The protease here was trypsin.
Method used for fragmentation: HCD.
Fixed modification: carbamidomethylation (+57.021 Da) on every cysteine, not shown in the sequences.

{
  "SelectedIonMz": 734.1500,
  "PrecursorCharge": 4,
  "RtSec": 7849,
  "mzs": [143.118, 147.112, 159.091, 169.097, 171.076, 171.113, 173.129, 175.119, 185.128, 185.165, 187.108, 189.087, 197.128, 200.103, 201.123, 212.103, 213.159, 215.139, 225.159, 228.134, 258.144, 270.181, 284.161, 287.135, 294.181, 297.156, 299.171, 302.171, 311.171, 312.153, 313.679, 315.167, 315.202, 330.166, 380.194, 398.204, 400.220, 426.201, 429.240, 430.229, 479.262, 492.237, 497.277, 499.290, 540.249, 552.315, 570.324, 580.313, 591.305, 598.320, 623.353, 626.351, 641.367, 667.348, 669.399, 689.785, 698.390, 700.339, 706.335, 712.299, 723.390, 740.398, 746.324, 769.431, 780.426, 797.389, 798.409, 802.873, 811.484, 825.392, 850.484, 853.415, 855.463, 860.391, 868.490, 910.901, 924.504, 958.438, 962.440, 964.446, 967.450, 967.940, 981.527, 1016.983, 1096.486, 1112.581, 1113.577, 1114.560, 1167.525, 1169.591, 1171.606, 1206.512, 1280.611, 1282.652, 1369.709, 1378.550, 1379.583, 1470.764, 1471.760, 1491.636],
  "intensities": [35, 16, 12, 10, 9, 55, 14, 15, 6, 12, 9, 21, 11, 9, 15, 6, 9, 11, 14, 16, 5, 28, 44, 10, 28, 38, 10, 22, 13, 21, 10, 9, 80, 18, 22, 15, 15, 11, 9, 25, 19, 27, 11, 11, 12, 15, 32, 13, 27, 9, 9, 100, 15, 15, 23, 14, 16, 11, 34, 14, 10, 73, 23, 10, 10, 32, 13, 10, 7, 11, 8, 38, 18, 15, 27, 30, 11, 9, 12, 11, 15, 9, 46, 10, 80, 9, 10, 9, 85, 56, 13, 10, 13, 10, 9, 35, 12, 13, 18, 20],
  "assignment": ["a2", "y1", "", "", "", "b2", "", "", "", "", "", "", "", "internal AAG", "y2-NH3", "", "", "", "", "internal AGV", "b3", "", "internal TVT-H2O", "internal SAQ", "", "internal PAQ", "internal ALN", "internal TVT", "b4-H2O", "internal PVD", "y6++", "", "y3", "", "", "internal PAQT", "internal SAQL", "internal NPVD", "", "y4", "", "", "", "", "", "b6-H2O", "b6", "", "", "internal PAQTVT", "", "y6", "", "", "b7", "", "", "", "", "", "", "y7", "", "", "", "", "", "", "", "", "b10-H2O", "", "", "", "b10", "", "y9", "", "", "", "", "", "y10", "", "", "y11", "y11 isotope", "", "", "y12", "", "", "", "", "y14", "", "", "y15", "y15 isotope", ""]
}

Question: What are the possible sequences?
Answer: AVSAQLVAAGVPAQTVTSIGMGALNPVDPAK
Match probability: 99%

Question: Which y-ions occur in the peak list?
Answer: y1, y3, y4, y6, y7, y9, y10, y11, y12, y14 and y15.

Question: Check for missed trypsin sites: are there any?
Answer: Count: 0.

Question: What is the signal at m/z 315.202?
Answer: Peak at m/z 315.202, assigned y3: the last 3 residues (PAK), charge 1+.